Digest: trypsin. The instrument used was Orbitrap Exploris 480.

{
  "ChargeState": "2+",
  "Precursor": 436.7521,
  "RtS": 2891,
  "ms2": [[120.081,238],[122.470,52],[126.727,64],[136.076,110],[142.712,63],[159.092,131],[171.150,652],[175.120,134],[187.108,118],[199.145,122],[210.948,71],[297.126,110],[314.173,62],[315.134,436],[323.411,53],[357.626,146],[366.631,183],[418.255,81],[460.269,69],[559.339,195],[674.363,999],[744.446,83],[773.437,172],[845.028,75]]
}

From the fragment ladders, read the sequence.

Given a precursor m/z of 436.7521 and a charge of 2+, the neutral mass equals 871.490 Da.

y-ion ladder, read starting at the C-terminus, from H2O plus a proton (19.018):
y1 175.120: +156.102 = R
y3 460.269: +285.149 = a gap that could be E + R, or V + W
y4 559.339: +99.070 = V
y5 674.363: +115.024 = D
y6 773.437: +99.074 = V
Mass difference, last y ion to MH+: 99.06 = V

b series, read from the N-terminus, beginning at a proton (1.007):
b2 199.145: +198.138 = a mass that would fit V + V
b3 314.173: +115.028 = D

So far the sequence reads VVDV{285.149}R, with masses in place of the unread parts.

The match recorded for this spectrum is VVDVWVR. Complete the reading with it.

WV accounts for the 285.149 gap (calc. 285.148).
Peptide mass: 871.492 Da (calculated).

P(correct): 99%
What each peak is:
175.120 y1+
460.269 y3+
559.339 y4+
674.363 y5+
773.437 y6+
199.145 b2+
314.173 b3+
171.150 a2+
159.092 immonium W